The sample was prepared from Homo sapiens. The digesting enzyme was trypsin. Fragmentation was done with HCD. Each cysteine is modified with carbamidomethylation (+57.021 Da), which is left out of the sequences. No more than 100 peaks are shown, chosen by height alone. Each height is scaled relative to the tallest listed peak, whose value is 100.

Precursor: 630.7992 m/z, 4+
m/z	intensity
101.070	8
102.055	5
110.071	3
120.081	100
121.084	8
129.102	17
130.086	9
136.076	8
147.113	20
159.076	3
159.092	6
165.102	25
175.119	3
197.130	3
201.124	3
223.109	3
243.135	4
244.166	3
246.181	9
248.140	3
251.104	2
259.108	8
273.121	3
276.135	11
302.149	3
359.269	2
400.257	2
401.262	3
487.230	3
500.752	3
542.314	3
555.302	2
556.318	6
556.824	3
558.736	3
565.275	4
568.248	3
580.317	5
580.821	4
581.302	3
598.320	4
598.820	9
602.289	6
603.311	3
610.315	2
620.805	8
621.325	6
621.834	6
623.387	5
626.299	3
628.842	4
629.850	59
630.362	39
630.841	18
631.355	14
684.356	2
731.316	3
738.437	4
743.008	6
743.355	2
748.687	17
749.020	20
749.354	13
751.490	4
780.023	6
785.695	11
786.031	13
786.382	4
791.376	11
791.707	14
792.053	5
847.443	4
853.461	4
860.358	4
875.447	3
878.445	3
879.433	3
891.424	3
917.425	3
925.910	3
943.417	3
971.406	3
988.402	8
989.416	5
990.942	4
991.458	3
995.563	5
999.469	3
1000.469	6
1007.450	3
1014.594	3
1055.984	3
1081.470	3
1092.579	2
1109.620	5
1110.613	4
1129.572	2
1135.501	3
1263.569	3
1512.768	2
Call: FQNDRTEDEQFNDEKTYLVK selected as M+1 [fairly high]
Molecular formula: C109H163N29O40 | Calculated mass: 2518.1612 Da | Matched intensity: 45% | Bond coverage: 12 of 19 | Protein: Calcium-binding protein 39 (CAB39, Q9Y376) | Precursor neutral mass: 2519.168 Da (M+1 peak) | Stretches of unproven order: N3-T6, E7-E9, D13-E14, T16-Y17
Marked peaks: Q immonium (101.070) | E immonium (102.055) | F immonium (120.081) | F immonium isotope (121.084) | y1-H2O (129.102) | y1-NH3 (130.086) | Y immonium (136.076) | y1 (147.113) | y2 (246.181) | a2 (248.140) | b2-NH3 (259.108) | b2 (276.135) | y3 (359.269) | internal NDRT (487.230) | y9 2+ (555.302) | b9 2+ (568.248) | y5 (623.387) | precursor-NH3 4+ (626.299) | y10 2+ (628.842) | y11-NH3 2+ (684.356) | y18 3+ (748.687) | y18 3+ isotope (749.020) | y18 3+ 2nd isotope (749.354) | y6 (751.490) | y19 3+ (791.376) | y19 3+ isotope (791.707) | y14 2+ (879.433) | b8-H2O (988.402) | b16-NH3 2+ (990.942) | y8 (995.563) | y16-NH3 2+ (999.469) | y9-NH3 (1092.579)